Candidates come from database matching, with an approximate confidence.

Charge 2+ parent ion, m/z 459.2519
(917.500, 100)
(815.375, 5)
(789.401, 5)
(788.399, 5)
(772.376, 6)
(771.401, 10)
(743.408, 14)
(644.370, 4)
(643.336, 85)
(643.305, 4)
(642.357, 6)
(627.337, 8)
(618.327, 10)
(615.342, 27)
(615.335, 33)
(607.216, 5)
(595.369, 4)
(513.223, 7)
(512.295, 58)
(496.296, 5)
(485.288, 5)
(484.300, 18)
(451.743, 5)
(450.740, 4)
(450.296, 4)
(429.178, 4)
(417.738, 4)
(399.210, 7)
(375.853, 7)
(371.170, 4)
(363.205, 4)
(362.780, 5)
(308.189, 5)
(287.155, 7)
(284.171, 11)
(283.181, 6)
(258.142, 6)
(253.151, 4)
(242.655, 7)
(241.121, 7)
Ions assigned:
917.500 → prec
643.336 → b6
512.295 → b5
615.342 → a6
484.300 → a5
771.401 → b7
399.210 → RGNA internal
258.142 → y2-NH3
450.740 → prec-NH3++
Top candidate: IRGNAMQK
Confidence in the match: highly likely, 85%
Mods: none
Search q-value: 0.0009
Organism: Brucella abortus

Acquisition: Material from Brucella abortus was analysed. Recorded for this sample: material: cell lysate; extract: Strep-tag affinity pull-down of MpcA (MagStrep XT beads). Enzymatic digestion was performed using trypsin. Data acquired on timsTOF Pro.